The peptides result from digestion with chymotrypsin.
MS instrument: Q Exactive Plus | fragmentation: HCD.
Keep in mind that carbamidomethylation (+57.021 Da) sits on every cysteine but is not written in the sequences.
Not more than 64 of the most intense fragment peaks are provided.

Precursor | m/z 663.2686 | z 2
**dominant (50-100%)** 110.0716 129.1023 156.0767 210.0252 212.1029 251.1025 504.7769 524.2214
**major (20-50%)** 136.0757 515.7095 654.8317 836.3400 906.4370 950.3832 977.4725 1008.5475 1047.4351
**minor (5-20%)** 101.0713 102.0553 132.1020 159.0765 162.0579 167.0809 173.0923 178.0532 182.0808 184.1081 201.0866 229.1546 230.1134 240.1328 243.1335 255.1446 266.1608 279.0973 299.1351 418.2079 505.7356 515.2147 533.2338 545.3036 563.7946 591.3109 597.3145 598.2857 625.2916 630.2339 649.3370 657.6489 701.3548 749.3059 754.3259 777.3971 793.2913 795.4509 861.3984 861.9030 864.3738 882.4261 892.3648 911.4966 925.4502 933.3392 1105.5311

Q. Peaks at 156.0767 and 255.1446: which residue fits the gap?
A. Spacing 99.0679 -> valine (V), residue mass 99.0684.

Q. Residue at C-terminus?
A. H = histidine.

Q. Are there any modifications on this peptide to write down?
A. Negative.

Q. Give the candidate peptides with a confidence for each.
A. DYPNSSEDYVH
Confidence in the match: very strong
Close rivals: none

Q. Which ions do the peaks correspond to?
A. 156.0767 = y1; 255.1446 = y2; 418.2079 = y3; 533.2338 = y4; 749.3059 = y6; 836.3400 = y7; 950.3832 = y8; 1047.4351 = y9; 524.2214 = y9(2+); 279.0973 = b2; 793.2913 = b7; 515.7095 = y9-17(2+); 251.1025 = a2; 184.1081 = internal PN-28; 212.1029 = internal PN; 299.1351 = internal PNS; 630.2339 = internal PNSSED; 102.0553 = Imm-E; 110.0716 = Imm-H; 136.0757 = Imm-Y

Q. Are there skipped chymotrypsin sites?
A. The enzyme failed to cut after Y9, giving a count of 1.

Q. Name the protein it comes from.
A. Probable ATP-dependent RNA helicase DDX17 (DDX17, Q92841), residues 494 to 504.

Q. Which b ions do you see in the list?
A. b2 and b7.

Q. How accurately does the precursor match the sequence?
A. Against the calculated m/z of 663.2677, the error is +1.4 ppm.